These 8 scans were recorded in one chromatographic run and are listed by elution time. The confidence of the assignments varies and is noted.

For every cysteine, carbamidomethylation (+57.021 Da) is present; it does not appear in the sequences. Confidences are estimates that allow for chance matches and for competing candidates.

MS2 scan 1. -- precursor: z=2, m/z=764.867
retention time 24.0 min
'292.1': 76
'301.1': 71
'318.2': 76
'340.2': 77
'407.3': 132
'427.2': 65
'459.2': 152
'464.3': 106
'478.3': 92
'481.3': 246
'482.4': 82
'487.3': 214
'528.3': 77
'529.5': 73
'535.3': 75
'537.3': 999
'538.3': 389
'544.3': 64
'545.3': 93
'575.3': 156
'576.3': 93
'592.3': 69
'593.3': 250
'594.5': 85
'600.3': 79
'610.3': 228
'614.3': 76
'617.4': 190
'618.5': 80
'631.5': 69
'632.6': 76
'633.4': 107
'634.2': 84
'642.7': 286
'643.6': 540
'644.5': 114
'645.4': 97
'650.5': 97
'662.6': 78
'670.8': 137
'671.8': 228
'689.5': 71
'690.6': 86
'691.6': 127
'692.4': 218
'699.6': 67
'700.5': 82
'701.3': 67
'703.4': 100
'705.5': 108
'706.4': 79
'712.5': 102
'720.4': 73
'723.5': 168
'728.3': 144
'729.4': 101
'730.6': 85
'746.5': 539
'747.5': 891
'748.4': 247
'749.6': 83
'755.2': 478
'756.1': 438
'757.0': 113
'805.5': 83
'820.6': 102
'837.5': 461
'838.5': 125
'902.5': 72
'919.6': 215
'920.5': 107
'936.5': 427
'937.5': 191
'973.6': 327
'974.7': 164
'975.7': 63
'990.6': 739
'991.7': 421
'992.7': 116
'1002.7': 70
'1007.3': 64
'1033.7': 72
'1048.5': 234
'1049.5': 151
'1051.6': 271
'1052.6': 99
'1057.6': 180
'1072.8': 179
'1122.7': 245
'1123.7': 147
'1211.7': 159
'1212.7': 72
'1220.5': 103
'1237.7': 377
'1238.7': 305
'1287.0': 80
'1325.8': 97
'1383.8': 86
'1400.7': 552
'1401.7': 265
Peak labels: {"y3": 318.2, "y4": 481.3, "y5": 610.3, "y6": 723.5, "y7": 837.5, "y8": 936.5, "y9": 1051.6, "y10": 1122.7, "y11": 1237.7, "y12": 1400.7, "b2": 292.1, "b3": 407.3, "b4": 478.3, "b5": 593.3, "b6": 692.4, "b8": 919.6, "b9": 1048.5, "b10": 1211.7, "y4-NH3": 464.3, "y5-H2O": 592.3, "y9-H2O": 1033.7, "b5-H2O": 575.3, "b8-NH3": 902.5, "y4 isotope": 482.4, "b5 isotope": 594.5, "y7 isotope": 838.5, "b8 isotope": 920.5, "y8 isotope": 937.5, "b9 isotope": 1049.5, "y9 isotope": 1052.6, "y10 isotope": 1123.7, "b10 isotope": 1212.7, "y11 isotope": 1238.7, "y12 isotope": 1401.7}
Top hit: KYDADVNLEYNGK
Confidence: 99%
Monoisotopic mass: 1527.7205 Da; Cleavages seen: 10 of 12; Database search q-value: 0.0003; Measured neutral mass: 1527.719 Da; Specificity: one end was not made by the enzyme

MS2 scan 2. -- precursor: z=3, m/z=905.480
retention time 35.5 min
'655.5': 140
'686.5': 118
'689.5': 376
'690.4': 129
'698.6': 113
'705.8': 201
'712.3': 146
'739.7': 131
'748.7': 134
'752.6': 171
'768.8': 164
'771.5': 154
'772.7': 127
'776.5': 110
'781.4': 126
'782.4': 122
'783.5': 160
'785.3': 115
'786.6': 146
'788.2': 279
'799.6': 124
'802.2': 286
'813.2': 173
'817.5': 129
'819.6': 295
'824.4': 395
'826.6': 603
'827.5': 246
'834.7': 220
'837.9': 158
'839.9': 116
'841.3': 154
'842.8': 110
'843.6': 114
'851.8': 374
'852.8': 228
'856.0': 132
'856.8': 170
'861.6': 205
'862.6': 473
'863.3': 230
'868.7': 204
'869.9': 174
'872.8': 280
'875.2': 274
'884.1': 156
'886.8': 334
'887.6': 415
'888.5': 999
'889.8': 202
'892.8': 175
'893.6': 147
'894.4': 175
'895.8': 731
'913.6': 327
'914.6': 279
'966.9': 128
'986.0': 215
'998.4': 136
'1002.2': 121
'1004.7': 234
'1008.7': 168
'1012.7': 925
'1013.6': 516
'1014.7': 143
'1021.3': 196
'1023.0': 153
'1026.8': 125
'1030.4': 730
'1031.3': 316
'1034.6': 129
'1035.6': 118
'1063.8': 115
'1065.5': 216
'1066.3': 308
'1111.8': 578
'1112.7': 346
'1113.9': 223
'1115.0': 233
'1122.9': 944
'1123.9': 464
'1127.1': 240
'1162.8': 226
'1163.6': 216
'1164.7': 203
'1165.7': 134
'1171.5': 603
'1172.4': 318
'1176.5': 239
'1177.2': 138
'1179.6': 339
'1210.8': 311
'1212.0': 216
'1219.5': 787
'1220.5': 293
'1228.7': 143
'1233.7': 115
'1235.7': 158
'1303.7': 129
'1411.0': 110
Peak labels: {"y6": 689.5, "y7": 826.6, "y8": 913.6, "y9": 1012.7, "y10": 1111.8, "y11": 1210.8, "y13": 1411.0, "y17^2": 966.9, "y18^2": 1002.2, "y20^2": 1066.3, "y22^2": 1179.6, "b6": 655.5, "b8": 783.5, "y6 isotope": 690.4, "y10 isotope": 1112.7, "y11 isotope": 1212.0}
Top hit: KDLINAGAN[Deamidated]YKDAEVVVSHNIVTSR
Confidence: 80%
Close rivals: KDLINAGANYKDAEVVVSHNIVTSR at M+1 5%
Either deamidation, or the instrument picked a heavier isotope.
Measured neutral mass: 2713.418 Da

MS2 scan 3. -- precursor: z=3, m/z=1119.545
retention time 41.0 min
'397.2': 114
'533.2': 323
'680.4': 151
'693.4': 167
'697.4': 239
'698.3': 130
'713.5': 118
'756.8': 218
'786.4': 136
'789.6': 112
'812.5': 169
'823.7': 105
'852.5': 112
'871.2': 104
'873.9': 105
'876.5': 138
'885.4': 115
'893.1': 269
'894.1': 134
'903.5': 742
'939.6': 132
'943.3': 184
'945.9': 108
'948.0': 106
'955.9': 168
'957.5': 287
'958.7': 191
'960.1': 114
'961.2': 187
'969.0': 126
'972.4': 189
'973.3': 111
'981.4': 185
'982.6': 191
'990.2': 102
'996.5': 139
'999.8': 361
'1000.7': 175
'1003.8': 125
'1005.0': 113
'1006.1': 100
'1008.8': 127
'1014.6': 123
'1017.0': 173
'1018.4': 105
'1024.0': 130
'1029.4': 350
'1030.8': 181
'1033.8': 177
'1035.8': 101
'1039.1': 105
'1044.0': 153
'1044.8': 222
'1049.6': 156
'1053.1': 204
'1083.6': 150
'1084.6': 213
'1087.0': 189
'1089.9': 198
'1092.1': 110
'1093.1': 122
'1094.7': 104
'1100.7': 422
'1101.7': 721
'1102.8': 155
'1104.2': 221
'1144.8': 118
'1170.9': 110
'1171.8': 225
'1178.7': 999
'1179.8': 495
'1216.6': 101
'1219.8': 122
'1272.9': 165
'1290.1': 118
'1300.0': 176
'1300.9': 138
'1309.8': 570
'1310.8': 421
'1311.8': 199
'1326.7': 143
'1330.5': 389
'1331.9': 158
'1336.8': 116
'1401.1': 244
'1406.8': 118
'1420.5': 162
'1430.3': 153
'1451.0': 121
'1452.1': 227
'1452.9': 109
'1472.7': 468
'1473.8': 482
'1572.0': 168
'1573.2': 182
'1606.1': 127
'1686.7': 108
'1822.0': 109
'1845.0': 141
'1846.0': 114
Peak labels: -
Top hit: unidentified
Measured neutral mass: 3355.613 Da

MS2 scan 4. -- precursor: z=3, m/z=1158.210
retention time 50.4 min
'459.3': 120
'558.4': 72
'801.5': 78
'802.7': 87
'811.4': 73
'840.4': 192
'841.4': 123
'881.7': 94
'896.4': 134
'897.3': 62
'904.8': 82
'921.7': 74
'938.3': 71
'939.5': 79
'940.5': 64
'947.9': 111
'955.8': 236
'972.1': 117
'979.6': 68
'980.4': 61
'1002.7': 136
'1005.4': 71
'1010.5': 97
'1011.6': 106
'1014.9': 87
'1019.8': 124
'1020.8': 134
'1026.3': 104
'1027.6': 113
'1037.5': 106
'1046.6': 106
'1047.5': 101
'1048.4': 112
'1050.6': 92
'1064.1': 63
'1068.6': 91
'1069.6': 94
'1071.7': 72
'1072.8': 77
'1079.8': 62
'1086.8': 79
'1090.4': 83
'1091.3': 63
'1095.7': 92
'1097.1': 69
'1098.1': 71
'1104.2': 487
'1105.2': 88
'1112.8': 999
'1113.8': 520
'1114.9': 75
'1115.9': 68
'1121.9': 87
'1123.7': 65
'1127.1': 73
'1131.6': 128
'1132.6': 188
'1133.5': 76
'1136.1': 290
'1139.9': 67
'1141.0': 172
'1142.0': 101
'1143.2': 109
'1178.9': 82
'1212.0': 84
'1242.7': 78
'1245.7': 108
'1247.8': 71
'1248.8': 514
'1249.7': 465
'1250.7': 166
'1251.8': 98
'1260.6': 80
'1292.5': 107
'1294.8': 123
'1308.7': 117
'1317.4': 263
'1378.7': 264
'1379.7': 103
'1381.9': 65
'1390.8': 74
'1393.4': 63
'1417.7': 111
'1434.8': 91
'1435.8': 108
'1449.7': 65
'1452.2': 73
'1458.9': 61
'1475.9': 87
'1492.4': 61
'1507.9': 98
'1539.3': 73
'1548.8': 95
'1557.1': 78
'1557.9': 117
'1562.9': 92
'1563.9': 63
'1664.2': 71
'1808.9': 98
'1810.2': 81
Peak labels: {"y4": 459.3, "y5": 558.4, "y7": 801.5, "y9": 1046.6, "y11": 1292.5, "y18^2": 955.8, "y20^2": 1112.8, "y22^2": 1212.0, "y24^2": 1317.4, "y25^2": 1390.8, "b7": 840.4, "b9": 1050.6, "b11": 1248.8, "b12": 1434.8, "b16^2": 904.8, "y20-H2O^2": 1104.2, "y25-H2O^2": 1381.9, "b10-H2O": 1131.6, "b10-NH3": 1132.6, "b12-NH3": 1417.7, "b27^2 or y13": 1507.9, "b13 or y28^2": 1562.9, "b7 isotope": 841.4, "b10-NH3 isotope": 1133.5, "b11 isotope": 1249.7}
Top hit: GKYDDNFPLVVWQTGSGTQSN[Deamidated]MNMNEVVANR
Confidence: 35%
Close rivals: GKYDDNFPLVVWQTGSGTQSNMN[Deamidated]MNEVVANR 30%; GKYDDNFPLVVWQTGSGTQSNMNMN[Deamidated]EVVANR 15%; GKYDDNFPLVVWQTGSGTQ[Deamidated]SNMNMNEVVANR 5%
Positional isomers that this scan does not fully resolve.
Measured neutral mass: 3471.608 Da

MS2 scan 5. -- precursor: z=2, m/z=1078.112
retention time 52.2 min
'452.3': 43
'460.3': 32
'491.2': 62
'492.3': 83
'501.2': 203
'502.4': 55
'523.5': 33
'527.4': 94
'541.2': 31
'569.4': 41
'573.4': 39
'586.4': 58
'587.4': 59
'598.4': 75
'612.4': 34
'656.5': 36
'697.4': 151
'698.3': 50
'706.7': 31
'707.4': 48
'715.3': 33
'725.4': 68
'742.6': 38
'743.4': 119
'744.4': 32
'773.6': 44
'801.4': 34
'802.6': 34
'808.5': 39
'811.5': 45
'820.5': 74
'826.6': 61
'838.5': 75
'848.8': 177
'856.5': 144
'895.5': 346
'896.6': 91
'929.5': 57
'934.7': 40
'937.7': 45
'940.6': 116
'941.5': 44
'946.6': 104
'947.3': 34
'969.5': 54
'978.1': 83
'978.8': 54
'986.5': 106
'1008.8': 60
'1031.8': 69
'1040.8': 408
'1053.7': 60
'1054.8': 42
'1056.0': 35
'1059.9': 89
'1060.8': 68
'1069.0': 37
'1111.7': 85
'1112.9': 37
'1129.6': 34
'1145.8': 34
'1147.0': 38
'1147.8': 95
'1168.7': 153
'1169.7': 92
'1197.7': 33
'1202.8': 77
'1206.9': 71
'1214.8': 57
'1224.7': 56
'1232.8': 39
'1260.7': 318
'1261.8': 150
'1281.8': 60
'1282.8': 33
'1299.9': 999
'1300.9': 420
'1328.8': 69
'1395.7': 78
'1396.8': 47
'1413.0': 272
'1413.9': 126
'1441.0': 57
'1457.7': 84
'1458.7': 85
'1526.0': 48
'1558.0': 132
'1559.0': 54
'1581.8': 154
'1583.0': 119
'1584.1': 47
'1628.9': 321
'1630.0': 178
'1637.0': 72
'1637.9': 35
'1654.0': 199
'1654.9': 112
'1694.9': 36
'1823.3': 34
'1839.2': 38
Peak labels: {"y5": 527.4, "y6": 598.4, "y7": 697.4, "y9": 895.5, "y10": 1008.8, "y11": 1145.8, "y12": 1202.8, "y13": 1299.9, "y14": 1413.0, "y15": 1526.0, "y17^2": 848.8, "y19^2": 934.7, "y20^2": 978.1, "b5": 460.3, "b6": 573.4, "b8": 743.4, "b9": 856.5, "b12": 1147.8, "b13": 1260.7, "b15": 1458.7, "b16": 1558.0, "b17": 1628.9, "b19": 1839.2, "b21^2": 1040.8, "y13-H2O": 1281.8, "b7-H2O": 612.4, "b8-H2O": 725.4, "b9-H2O": 838.5, "b12-H2O": 1129.6, "y7 isotope": 698.3, "b8 isotope": 744.4, "y9 isotope": 896.6, "b13 isotope": 1261.8, "y13 isotope": 1300.9, "y14 isotope": 1413.9, "b16 isotope": 1559.0, "b17 isotope": 1630.0}
Top hit: AESGDLGILPGHIPTVAPLKIG
Confidence: 99%
Monoisotopic mass: 2154.2049 Da; Cleavages seen: 16 of 21; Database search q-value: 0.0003; Measured neutral mass: 2154.209 Da; Specificity: one end was not made by the enzyme

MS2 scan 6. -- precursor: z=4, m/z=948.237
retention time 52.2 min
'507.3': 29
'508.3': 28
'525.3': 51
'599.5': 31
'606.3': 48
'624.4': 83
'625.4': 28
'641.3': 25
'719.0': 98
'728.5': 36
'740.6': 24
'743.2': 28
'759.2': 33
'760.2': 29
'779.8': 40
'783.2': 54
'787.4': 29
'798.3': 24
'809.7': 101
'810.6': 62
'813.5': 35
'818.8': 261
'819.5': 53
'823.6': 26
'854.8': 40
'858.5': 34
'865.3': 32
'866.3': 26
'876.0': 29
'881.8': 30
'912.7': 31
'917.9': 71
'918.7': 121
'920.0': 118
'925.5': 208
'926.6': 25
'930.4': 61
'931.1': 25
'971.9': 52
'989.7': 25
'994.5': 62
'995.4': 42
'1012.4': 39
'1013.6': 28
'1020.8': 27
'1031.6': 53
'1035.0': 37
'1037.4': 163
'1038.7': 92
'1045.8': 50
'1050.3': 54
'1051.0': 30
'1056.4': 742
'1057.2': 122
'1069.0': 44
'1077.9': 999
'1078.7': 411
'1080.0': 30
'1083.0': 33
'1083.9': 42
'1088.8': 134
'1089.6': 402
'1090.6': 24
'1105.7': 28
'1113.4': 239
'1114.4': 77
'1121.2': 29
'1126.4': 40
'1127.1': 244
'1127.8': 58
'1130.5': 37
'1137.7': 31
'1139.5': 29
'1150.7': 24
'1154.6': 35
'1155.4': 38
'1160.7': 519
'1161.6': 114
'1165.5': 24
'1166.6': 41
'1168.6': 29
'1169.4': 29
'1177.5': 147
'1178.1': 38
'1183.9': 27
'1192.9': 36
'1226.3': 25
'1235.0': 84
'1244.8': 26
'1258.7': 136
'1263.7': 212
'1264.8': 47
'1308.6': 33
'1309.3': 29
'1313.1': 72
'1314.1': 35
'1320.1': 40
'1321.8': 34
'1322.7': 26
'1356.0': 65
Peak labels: {"y19^2": 1077.9, "y20^2": 1113.4, "y21^2": 1177.5, "y22^2": 1235.0, "y23^2": 1263.7, "y25^3": 918.7, "y29^3": 1056.4, "y31^3": 1127.1, "y32^3": 1160.7, "b6": 525.3, "b7": 624.4, "b14": 1321.8, "b17^2": 818.8, "b15^2 or y19^3": 719.0, "b9 or b17-H2O^2": 809.7, "b11 or y28^3": 1037.4, "b7 isotope": 625.4, "b14 isotope": 1322.7}
Top hit: GGPVTLVGQEVKVGDQAPDFTVLTN[Deamidated]SLEEKSLADM[Oxidation]K
Confidence: 70%
Close rivals: GGPVTLVGQEVKVGDQAPDFTVLTNSLEEKSLADM[Oxidation]K at M+1 5%; GGPVTLVGQEVKVGDQ[Deamidated]APDFTVLTNSLEEKSLADM[Oxidation]K 5%
Measured neutral mass: 3788.919 Da

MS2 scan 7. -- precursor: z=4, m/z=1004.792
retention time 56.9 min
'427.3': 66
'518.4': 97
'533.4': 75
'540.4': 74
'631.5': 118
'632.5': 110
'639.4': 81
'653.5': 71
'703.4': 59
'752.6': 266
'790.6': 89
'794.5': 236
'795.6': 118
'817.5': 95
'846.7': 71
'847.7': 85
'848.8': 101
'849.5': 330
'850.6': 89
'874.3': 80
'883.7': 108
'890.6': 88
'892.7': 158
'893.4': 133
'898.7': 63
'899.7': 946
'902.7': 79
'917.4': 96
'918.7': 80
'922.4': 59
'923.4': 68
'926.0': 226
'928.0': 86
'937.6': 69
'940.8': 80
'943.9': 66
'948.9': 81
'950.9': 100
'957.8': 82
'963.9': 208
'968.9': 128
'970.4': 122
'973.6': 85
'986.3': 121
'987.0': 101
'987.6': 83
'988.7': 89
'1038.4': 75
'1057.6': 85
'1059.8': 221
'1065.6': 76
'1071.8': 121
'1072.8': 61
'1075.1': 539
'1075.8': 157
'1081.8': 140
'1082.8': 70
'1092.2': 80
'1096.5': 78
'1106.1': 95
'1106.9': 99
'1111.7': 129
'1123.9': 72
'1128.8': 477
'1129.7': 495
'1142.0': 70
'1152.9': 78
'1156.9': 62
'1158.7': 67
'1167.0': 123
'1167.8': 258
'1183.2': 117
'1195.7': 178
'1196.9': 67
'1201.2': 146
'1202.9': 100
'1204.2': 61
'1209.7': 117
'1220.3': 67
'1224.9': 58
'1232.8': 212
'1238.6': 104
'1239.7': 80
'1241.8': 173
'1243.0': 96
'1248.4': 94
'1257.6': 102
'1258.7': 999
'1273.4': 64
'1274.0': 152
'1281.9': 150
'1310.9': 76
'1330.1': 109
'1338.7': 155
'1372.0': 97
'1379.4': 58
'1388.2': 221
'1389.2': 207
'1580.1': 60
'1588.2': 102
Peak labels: {"y4": 518.4, "y5": 631.5, "y6": 794.5, "y9": 1128.8, "y10": 1241.8, "b10": 1081.8, "b24^2": 1273.4, "b24^3": 849.5, "b30^3": 1075.1, "b26-H2O^2": 1379.4, "a11": 1167.8, "y6 isotope": 795.6, "b10 isotope": 1082.8, "y10 isotope": 1243.0}
Top hit: ILMLAAQNILNPKDGKPVVTPSQ[Deamidated]DMVLGNYYLTLER
Confidence: 30%
Close rivals: ILMLAAQNILNPKDGKPVVTPSQDMVLGNYYLTLER at M+1 20%; ILMLAAQNILN[Deamidated]PKDGKPVVTPSQDMVLGNYYLTLER 20%; ILMLAAQ[Deamidated]NILNPKDGKPVVTPSQDMVLGNYYLTLER 5%
Measured neutral mass: 4015.139 Da

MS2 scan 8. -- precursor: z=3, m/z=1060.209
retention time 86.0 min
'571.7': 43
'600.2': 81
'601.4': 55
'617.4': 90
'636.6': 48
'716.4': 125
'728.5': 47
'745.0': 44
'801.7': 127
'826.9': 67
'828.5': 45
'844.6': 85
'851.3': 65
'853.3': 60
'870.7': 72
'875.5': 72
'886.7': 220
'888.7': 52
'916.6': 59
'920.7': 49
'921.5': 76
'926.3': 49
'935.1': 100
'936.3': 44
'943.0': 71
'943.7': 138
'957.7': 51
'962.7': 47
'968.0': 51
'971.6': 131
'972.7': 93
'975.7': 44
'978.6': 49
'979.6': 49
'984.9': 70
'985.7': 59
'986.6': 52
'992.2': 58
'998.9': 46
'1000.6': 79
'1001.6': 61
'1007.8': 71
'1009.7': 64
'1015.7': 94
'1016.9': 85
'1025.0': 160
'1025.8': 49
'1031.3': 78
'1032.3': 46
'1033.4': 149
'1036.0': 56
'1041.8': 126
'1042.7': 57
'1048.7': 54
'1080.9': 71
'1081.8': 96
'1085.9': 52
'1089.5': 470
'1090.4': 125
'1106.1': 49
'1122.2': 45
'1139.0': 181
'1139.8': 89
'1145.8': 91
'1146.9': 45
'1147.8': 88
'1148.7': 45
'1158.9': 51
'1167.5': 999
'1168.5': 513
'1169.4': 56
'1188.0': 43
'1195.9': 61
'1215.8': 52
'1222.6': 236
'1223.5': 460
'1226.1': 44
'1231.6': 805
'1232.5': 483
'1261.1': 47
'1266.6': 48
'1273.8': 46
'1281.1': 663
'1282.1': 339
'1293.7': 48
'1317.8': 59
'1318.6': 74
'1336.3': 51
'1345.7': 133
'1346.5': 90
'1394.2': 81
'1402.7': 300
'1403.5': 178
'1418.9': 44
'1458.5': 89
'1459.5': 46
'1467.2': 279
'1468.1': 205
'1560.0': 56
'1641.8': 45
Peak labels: {"y14^2": 745.0, "y15^2": 801.7, "y18^2": 943.7, "y19^2": 1025.0, "y21^2": 1139.0, "y22^2": 1167.5, "y23^2": 1231.6, "y24^2": 1281.1, "y25^2": 1345.7, "b5": 617.4, "b6": 716.4, "b7": 844.6, "b9": 1000.6, "b21^2": 1145.8, "y23-H2O^2": 1222.6, "b5-NH3": 600.2, "y26^2 or b26^2": 1402.7}
Top hit: MIENEVQGVEYIAVNTDAQ[Deamidated]ALNLSKAEVK at M+1
Confidence: 90%
Monoisotopic mass: 3176.5911 Da; Cleavages seen: 11 of 28; Measured neutral mass: 3177.605 Da (M+1 peak)

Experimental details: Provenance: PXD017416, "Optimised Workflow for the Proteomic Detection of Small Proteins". In terms of species, the sample is from Bacillus subtilis subsp. subtilis str. 168. Sample conditions: strain: 168 trp+; material: cells (intracellular proteins); extract: Arg-C digest; method: LTQ Orbitrap Elite, CID. The spectra were recorded with CID fragmentation. Expect fragment mass errors of up to 0.5 m/z.